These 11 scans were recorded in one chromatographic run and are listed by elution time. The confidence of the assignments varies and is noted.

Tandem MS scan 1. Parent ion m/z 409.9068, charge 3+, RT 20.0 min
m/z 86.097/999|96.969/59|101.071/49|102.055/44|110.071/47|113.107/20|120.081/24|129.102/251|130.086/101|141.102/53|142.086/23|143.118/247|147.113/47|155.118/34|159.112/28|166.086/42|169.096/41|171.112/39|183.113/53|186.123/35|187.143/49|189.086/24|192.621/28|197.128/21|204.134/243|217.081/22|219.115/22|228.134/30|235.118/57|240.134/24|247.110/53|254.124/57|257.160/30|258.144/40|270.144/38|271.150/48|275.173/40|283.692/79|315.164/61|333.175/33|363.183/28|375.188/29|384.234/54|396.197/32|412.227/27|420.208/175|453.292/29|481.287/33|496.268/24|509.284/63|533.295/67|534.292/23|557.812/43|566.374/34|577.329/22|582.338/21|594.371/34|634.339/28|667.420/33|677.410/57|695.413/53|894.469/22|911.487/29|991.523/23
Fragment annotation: Imm-L/I at 86.097, y1-H2O at 129.102, y1-NH3 at 130.086, y1 at 147.113, b3++ at 192.621, b2 at 228.134, y4-H2O++ at 258.144, internal-NR at 271.150, y2-H2O at 315.164, y2 at 333.175, b3 at 384.234, y3 at 420.208, a4 at 453.292, b4 at 481.287, y4 at 533.295, y9++ at 557.812, a5 at 566.374, b5 at 594.371, y5 at 634.339, a6 at 667.420, b6-H2O at 677.410, b6 at 695.413
Proposed sequence: LNRPLTLSE(cam)K (75%)

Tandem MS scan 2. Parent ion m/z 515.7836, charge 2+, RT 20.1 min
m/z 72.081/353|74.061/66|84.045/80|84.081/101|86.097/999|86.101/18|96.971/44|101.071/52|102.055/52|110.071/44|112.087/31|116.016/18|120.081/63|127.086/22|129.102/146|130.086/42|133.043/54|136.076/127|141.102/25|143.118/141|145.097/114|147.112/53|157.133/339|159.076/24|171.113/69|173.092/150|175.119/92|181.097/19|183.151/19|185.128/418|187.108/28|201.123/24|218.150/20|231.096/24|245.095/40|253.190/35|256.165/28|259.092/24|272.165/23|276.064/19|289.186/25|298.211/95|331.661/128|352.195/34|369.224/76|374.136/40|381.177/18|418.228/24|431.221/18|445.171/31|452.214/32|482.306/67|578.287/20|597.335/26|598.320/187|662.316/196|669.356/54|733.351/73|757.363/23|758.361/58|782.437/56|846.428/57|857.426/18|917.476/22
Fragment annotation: Imm-E-H2O at 84.045, Imm-K-NH3 at 84.081, Imm-L/I at 86.097, Imm-E at 102.055, y1-H2O at 129.102, y1-NH3 at 130.086, y1 at 147.112, a2 at 157.133, b2 at 185.128, y2-NH3 at 201.123, y2 at 218.150, internal-PM(ox) at 245.095, internal-ALA at 256.165, y3 at 289.186, b3 at 298.211, y6++ at 331.661, internal-PM(ox)E at 374.136, y4 at 418.228, internal-APM(ox)E at 445.171, y6-CH4SO at 598.320, y6 at 662.316, y7-CH4SO at 669.356, y7 at 733.351, y8-CH4SO at 782.437, y8 at 846.428, y9 at 917.476
Proposed sequence: IALAPM(ox)EAAK (99%)

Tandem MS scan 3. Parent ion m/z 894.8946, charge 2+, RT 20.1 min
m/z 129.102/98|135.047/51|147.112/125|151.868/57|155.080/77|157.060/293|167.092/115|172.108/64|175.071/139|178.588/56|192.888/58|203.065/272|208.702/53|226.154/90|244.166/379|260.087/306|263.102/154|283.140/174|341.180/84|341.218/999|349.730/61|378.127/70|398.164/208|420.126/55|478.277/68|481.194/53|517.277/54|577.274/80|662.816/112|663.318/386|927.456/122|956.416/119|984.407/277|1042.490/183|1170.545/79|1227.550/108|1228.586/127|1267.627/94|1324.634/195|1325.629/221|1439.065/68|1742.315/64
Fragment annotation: y1-H2O at 129.102, y1 at 147.112, internal-PG at 155.080, a2 at 175.071, b2 at 203.065, y2-H2O at 226.154, y2 at 244.166, internal-DF at 263.102, internal-PGQ at 283.140, y3 at 341.218, internal-DFD at 378.127, internal-DPGQ at 398.164, y9-NH3++ at 577.274, y11++ at 662.816, y7 at 927.456, y8 at 1042.490, y9 at 1170.545, y11 at 1324.634, y11 isotope at 1325.629
Proposed sequence: SDFDPGQDTYQH(cam)PPK (25%); or SDFDPGQD(cam)TYQHPPK (5%)
Same sequence; the site is what is uncertain.

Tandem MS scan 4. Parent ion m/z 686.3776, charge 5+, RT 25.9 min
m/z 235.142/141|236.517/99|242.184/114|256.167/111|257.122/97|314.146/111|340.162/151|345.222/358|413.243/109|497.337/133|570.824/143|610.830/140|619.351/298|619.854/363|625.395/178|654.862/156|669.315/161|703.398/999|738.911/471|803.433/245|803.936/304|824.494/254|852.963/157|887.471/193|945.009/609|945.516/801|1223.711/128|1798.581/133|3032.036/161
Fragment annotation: b2 at 242.184, internal-AQG at 257.122, internal-AQGG at 314.146, y11+++ at 413.243, b5 at 497.337, y10++ at 570.824, y11-NH3++ at 610.830, y11++ at 619.351, y11++ isotope at 619.854, b6 at 625.395, y12++ at 654.862, y13++ at 703.398, y14++ at 738.911, y15++ at 803.433, y15++ isotope at 803.936, b8 at 824.494, y16++ at 852.963, y17-H2O++ at 887.471, y18++ at 945.009, y18++ isotope at 945.516, b12 at 1223.711
Proposed sequence: KILAAQAQLSAQGGAQ(deam)PSVEAPAPPRPTATQLTR selected as M+2 (55%); or KILAAQAQLSAQGGAQPSVEAPAPPRPTATQLTR selected as M+3 (20%); or KILAAQAQLSAQ(deam)GGAQPSVEAPAPPRPTATQLTR selected as M+2 (10%)
The 1 Da shift has two readings: isotope or deamidation.

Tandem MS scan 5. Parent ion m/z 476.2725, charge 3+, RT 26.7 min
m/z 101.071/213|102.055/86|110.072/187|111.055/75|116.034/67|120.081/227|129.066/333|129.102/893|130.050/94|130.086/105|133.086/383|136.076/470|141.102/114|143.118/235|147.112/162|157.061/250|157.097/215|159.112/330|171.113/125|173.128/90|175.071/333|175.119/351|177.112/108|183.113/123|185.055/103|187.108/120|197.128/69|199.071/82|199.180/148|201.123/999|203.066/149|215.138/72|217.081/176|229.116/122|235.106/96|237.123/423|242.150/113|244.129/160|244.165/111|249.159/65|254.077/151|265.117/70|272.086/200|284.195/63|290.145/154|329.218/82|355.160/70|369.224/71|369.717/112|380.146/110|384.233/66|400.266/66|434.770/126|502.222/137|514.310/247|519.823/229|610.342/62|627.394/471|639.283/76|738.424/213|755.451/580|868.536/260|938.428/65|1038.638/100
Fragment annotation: Imm-Q at 101.071, y1-H2O at 129.102, y1-NH3 at 130.086, y1 at 147.112, a2 at 175.071, b2-H2O at 185.055, b2 at 203.066, internal-SVG at 244.129, y2 at 244.165, b3-H2O at 272.086, internal-GLI at 284.195, y6-NH3++ at 369.717, internal-LNR at 384.233, y3 at 400.266, y7++ at 434.770, y4 at 514.310, y9++ at 519.823, y5 at 627.394, y6-NH3 at 738.424, y6 at 755.451, y7 at 868.536, y9 at 1038.638
Proposed sequence: N(deam)SSVGLIQLNRPK (98%)

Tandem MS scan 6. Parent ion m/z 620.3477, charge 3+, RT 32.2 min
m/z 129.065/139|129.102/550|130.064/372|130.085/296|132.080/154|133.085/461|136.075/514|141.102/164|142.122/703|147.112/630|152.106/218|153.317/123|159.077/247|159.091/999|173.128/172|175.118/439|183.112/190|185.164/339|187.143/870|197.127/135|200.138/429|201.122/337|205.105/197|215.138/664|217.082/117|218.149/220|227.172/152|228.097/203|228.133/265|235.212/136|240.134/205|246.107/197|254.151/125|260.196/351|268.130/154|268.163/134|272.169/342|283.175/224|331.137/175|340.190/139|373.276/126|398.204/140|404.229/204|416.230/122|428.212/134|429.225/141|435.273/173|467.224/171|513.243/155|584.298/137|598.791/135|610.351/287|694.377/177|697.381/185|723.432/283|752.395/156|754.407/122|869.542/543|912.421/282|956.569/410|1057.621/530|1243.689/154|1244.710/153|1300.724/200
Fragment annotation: y1-H2O at 129.102, y1-NH3 at 130.085, y1 at 147.112, Imm-W at 159.091, y3++ at 187.143, b2-H2O at 197.127, b2 at 215.138, internal-TGS-H2O at 228.097, internal-TGS at 246.107, b3-H2O at 254.151, y2 at 260.196, internal-SGW at 331.137, y3 at 373.276, internal-PK(cam)D at 398.204, y7++ at 435.273, internal-PK(cam)DVI at 610.351, y12++ at 694.377, internal-PK(cam)DVIL at 723.432, y7 at 869.542, y8 at 956.569, y9 at 1057.621, y10 at 1243.689, y11 at 1300.724
Proposed sequence: LTGSLSGWTSPK(cam)DVILK (35%); or LTGSLSGWTSPKD(cam)VILK (35%)
Same sequence; the site is what is uncertain.

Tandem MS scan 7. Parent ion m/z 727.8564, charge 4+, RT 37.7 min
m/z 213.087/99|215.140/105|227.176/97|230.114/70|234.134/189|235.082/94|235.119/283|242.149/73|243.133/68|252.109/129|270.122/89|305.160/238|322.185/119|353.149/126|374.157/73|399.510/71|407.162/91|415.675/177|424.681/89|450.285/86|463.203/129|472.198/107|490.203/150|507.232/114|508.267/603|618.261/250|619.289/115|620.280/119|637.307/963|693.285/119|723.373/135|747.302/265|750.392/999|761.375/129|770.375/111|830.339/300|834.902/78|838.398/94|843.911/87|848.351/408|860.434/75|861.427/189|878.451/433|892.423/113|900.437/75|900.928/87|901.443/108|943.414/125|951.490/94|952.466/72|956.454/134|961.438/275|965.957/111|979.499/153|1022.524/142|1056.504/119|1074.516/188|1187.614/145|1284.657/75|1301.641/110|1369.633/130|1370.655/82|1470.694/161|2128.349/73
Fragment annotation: -
Proposed sequence: none found

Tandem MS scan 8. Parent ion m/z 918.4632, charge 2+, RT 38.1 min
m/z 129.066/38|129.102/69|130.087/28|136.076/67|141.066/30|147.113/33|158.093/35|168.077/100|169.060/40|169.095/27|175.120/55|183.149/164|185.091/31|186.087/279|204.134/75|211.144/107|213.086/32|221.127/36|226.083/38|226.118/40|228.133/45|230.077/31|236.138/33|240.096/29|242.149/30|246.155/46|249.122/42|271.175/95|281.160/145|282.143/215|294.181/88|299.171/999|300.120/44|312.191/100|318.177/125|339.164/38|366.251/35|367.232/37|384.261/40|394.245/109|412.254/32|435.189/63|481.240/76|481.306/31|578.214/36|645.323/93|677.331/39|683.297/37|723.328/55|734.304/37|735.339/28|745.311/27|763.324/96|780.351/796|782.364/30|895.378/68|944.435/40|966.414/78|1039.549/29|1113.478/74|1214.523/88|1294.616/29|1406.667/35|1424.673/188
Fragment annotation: -
Proposed sequence: unassigned

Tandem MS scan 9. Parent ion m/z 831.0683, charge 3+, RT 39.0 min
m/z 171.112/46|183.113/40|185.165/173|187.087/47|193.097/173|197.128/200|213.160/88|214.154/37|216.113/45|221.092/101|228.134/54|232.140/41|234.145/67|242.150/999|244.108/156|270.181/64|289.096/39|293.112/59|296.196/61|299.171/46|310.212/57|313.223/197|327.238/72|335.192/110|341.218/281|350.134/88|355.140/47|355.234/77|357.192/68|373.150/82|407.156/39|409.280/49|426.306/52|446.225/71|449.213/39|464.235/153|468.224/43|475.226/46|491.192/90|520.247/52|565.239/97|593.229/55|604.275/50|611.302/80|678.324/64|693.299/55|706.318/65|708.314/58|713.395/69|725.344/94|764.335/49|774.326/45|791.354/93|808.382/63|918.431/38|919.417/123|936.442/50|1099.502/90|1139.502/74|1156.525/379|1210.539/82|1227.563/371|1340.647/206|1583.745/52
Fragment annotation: -
Proposed sequence: no confident match

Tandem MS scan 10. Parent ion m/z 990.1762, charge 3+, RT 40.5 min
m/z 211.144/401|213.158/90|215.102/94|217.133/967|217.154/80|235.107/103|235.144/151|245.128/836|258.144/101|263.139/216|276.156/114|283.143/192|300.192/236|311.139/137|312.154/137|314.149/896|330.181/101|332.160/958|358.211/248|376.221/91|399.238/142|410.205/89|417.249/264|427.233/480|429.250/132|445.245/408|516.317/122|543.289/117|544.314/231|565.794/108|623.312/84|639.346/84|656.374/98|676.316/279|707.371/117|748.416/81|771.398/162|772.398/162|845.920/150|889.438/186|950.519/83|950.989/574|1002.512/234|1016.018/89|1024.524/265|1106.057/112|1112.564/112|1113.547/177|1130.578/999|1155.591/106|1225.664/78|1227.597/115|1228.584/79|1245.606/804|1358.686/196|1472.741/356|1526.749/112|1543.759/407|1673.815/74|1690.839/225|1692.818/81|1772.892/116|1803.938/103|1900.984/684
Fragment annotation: internal-PL at 211.144, internal-IV at 213.158, b2 at 215.102, internal-PF-CO at 217.133, internal-FS at 235.107, internal-VY-CO at 235.144, internal-PF at 245.128, y2-H2O at 258.144, internal-VY at 263.139, y2 at 276.156, internal-YF-CO at 283.143, internal-SIV at 300.192, internal-YF at 311.139, b3 at 312.154, internal-PFS-H2O at 314.149, internal-PFS at 332.160, internal-FPL at 358.211, internal-IVY at 376.221, internal-VYF at 410.205, internal-PLFA at 429.250, internal-PFSI at 445.245, internal-PLFAN at 543.289, internal-PFSIV at 544.314, y10++ at 565.794, y11++ at 623.312, internal-PLFANL at 656.374, y6 at 676.316, internal-PFSIVY at 707.371, y14++ at 772.398, y15++ at 845.920, y8 at 889.438, y17++ at 950.989, y9 at 1002.512, y18-NH3++ at 1016.018, y18++ at 1024.524, y19++ at 1106.057, y10-H2O at 1112.564, y10-NH3 at 1113.547, y10 at 1130.578, y20++ at 1155.591, y11-H2O at 1227.597, y11-NH3 at 1228.584, y11 at 1245.606, y12 at 1358.686, y13 at 1472.741, y14-NH3 at 1526.749, y14 at 1543.759, y15-NH3 at 1673.815, y15 at 1690.839, y16 at 1803.938, y17 at 1900.984
Proposed sequence: DVPFSIVYFPLFANLN(deam)QLGRPSSEEK (99%)

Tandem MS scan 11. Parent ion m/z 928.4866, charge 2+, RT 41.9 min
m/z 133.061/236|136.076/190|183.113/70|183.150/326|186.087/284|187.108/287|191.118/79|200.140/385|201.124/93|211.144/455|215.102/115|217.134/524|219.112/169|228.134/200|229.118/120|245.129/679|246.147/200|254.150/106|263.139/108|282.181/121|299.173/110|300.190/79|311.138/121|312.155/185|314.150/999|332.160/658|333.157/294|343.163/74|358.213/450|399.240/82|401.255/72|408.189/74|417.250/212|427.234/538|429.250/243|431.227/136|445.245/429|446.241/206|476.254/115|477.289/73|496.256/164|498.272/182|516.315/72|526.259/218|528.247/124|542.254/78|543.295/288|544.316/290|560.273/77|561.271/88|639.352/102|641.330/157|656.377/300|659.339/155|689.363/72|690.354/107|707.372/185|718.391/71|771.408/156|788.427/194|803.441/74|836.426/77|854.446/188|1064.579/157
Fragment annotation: y1 at 133.061, Imm-Y at 136.076, a2 at 187.108, b2 at 215.102, y2-H2O at 228.134, y2-NH3 at 229.118, y2 at 246.147, b3 at 312.155, y3-NH3 at 343.163, y4 at 431.227, b5-H2O at 528.247, y5-NH3 at 561.271, b6-H2O at 641.330, b6 at 659.339, y7-NH3 at 771.408, y7 at 788.427
Proposed sequence: DVPFSIVYFPLFANLN (90%)

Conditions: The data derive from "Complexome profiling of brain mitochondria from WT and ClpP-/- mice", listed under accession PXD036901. Species: Mus musculus. Sample conditions: run type: fraction series; material: brain mitochondria; genotype: Clpp knockout; extract: digitonin-solubilised mitochondrial complexes. Proteolysis was carried out with trypsin. The instrument was Q Exactive, and the fragmentation method was HCD.